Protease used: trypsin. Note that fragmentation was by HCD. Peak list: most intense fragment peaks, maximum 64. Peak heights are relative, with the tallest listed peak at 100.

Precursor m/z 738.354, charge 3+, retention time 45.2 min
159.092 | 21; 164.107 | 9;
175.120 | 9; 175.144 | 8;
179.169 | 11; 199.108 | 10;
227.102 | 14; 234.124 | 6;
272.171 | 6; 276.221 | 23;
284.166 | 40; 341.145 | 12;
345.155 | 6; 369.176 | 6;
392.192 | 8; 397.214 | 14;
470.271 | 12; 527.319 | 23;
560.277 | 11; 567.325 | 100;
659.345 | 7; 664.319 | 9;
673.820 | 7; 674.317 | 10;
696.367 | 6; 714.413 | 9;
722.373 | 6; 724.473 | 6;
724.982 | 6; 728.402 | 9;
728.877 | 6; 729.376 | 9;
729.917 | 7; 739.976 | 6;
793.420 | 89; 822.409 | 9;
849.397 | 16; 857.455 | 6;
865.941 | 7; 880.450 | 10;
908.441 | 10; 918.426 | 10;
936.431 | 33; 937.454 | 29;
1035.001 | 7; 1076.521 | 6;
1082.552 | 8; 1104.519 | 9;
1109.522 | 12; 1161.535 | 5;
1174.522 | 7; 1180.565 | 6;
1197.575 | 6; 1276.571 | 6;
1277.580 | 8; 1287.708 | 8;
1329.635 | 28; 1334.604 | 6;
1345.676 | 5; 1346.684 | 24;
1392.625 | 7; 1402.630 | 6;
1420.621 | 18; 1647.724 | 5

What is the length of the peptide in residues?
The peptide is 21 residues long.

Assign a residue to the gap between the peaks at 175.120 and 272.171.
Measured gap 97.051 versus residue mass 97.053: a match to proline (P).

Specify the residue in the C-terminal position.
R (arginine).

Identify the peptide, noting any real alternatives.
* SAWYRGQSPAGDGSPEPPTPR (near certain, 99%)

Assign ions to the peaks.
159.092 imm W
175.120 y1
199.108 PT internal
227.102 PE internal
272.171 y2
284.166 y5(2+)
341.145 PAGD internal
345.155 b3
397.214 y7(2+)
470.271 y4
567.325 y5
664.319 b5
673.820 y14-18(2+)
674.317 y14-17(2+)
696.367 y6
793.420 y7
849.397 b7
880.450 y8
908.441 a8
918.426 b8-18
936.431 b8
1076.521 a10
1104.519 b10
1109.522 y11
1161.535 b11
1180.565 y12
1276.571 b12
1277.580 b12+i
1392.625 a14
1420.621 b14